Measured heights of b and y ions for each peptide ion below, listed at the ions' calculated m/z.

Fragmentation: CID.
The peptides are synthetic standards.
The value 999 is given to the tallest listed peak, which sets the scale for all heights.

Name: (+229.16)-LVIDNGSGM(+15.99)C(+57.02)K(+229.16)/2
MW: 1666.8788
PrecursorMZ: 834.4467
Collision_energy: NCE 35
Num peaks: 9
343.254 222 b1
442.323 333 b2
555.407 222 b3
670.434 999 b4
784.477 222 b5
998.460 555 y7
1113.487 222 y8
1226.571 222 y9
1325.639 111 y10

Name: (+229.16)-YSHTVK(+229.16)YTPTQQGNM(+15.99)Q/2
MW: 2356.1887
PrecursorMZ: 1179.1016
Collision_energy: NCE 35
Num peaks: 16
718.372 77 b4
719.908 77 b8^2
817.441 307 b5
882.988 230 b11^2
919.394 384 y8
939.472 77 y14^2
947.017 384 b12^2
975.528 230 b13^2
1020.441 230 y9
1032.549 999 b14^2
1106.067 461 b15^2
1337.762 461 b7
1438.809 692 b8
1540.763 154 y11
1636.910 77 b10
1764.969 154 b11

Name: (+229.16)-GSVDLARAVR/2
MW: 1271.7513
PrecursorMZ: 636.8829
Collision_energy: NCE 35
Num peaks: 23
274.187 10 y2
287.192 20 b1
343.227 40 y6^2
345.224 50 y3
374.224 40 b2
450.275 10 y8^2
464.774 80 b7^2
473.292 70 b3
493.791 20 y9^2
500.293 60 b8^2
501.326 20 y4
549.827 190 b9^2
572.363 60 y5
588.319 999 b4
685.447 579 y6
701.403 60 b5
772.440 60 b6
800.474 40 y7
899.542 20 y8
928.541 50 b7
986.574 10 y9
999.578 20 b8
1098.647 170 b9